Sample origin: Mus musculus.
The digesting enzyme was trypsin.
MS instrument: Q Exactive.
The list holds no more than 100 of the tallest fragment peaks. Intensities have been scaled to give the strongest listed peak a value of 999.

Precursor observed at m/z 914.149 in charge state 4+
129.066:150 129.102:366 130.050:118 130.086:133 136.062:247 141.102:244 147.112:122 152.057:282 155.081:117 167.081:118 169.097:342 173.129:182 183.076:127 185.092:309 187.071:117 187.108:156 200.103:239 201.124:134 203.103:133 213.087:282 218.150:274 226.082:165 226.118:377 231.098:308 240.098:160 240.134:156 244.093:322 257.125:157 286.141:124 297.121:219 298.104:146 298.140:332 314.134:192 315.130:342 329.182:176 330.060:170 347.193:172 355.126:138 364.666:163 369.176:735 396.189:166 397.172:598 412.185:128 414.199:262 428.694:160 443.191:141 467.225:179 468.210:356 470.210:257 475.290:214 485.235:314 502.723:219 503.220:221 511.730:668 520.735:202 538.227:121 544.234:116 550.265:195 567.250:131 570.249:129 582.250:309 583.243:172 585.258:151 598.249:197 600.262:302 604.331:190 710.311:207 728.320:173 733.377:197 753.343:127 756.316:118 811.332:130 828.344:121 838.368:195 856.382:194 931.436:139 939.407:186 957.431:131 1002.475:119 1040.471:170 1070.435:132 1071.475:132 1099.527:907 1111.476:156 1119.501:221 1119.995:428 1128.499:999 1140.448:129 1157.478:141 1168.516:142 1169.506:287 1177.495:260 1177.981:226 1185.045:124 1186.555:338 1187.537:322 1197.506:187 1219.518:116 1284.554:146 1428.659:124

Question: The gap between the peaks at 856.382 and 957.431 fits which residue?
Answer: The gap comes to 101.049. The residue that fits is threonine (T), residue mass 101.048.

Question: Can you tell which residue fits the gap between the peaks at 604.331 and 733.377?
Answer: The gap amounts to 129.046; the matching residue is glutamate (E) at residue mass 129.043.

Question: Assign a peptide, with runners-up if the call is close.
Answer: QADVADQQTTELPAENGETENQSPAS[Phospho]EEEKEAK [confident, 99%]

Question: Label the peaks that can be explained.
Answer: 129.102 is y1-H2O, 130.086 is y1-NH3, 141.102 is int. PA-CO, 147.112 is y1, 167.081 is int. SP-H2O, 169.097 is int. PA, 183.076 is b2-NH3, 185.092 is int. SP, 187.071 is int. AD, 200.103 is b2, 201.124 is y2-NH3, 203.103 is int. TT, 213.087 is int. TE-H2O, 218.150 is y2, 231.098 is int. TE, 244.093 is int. DQ, 257.125 is int. QQ, 286.141 is int. ADV, 297.121 is b3-H2O, 298.104 is b3-NH3, 298.140 is int. PAE, 315.130 is b3, 329.182 is y3-H2O, 347.193 is y3, 396.189 is b4-H2O, 397.172 is b4-NH3, 412.185 is int. PAEN, 414.199 is b4, 443.191 is int. ADQQ, 467.225 is b5-H2O, 468.210 is b5-NH3, 475.290 is y4, 485.235 is b5, 550.265 is y10-H3PO4^2, 582.250 is b6-H2O, 583.243 is b6-NH3, 598.249 is int. PAENGE, 600.262 is b6, 604.331 is y5, 710.311 is b7-H2O, 728.320 is b7, 733.377 is y6, 828.344 is y14^2, 838.368 is b8-H2O, 856.382 is b8, 931.436 is y8-H3PO4, 939.407 is b9-H2O, 957.431 is b9, 1002.475 is y9-H3PO4, 1040.471 is b10-H2O, 1099.527 is y10-H3PO4, 1128.499 is y21-H3PO4^2, 1169.506 is b11-H2O, 1177.495 is y21^2, 1185.045 is y22-H3PO4^2, 1186.555 is y11-H3PO4, 1187.537 is b11, 1197.506 is y10, 1284.554 is y11, 1428.659 is y13-H3PO4

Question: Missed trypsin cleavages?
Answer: 1, after K30.

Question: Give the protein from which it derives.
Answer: Non-histone chromosomal protein HMG-14 (Hmgn1, P18608), residues 62 to 94.

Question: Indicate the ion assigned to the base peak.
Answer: Ion: y21-H3PO4^2. m/z: 1128.499. Corresponds to the last 21 residues (PAENGETENQSPASEEEKEAK), charge 2+ after loss of phosphoric acid.